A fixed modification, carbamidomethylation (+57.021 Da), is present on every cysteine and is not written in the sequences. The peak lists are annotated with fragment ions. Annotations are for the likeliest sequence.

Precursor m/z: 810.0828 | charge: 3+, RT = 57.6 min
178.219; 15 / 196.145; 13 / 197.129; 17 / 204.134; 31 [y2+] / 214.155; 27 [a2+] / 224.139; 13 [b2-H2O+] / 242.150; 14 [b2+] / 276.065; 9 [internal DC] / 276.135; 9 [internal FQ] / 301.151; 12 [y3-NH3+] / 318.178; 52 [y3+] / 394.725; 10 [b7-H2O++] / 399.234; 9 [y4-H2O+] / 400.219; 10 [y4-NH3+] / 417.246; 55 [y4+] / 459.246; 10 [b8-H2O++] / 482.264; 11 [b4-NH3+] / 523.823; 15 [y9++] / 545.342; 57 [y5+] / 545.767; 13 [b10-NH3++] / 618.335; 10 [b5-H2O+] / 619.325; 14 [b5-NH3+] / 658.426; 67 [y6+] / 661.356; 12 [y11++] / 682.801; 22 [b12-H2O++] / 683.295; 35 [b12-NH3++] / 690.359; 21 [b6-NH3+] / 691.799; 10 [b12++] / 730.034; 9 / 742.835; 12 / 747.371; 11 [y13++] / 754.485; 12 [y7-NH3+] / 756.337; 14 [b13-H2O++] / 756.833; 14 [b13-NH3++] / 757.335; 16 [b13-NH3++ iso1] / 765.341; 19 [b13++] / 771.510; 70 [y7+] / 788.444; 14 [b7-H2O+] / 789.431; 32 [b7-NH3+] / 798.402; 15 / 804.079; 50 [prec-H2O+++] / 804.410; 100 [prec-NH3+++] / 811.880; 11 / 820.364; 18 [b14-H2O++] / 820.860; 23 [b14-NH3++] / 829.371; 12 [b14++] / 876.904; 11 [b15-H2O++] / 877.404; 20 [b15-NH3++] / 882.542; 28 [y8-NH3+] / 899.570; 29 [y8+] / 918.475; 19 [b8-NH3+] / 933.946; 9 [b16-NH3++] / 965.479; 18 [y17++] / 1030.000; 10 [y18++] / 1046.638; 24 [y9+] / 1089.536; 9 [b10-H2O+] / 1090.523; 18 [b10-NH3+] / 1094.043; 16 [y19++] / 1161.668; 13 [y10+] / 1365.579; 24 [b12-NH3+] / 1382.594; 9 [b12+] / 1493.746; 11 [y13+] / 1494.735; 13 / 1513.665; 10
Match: QLKEHAVEGDCDFQLLKVNGK
Match probability: 99%
Alternative assignments: none close
PTMs: only the fixed ones; Elemental formula: C105H170N30O34S; Calculated monoisotopic mass: 2427.2216 Da; Precursor error: +2.0 ppm; Bonds covered: 14 of 20; Order not shown by the fragments: Q1-L2, H5-E8, G9-D10, G20-K21

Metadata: The sample material stems from Macaca mulatta. Conditions of this sample: material: depleted plasma; health: cortical injury of primary motor cortex; time: 14 days after injury (before second infusion). The digesting enzyme was trypsin. Fragment spectra were generated by HCD and measured on Orbitrap Fusion Lumos.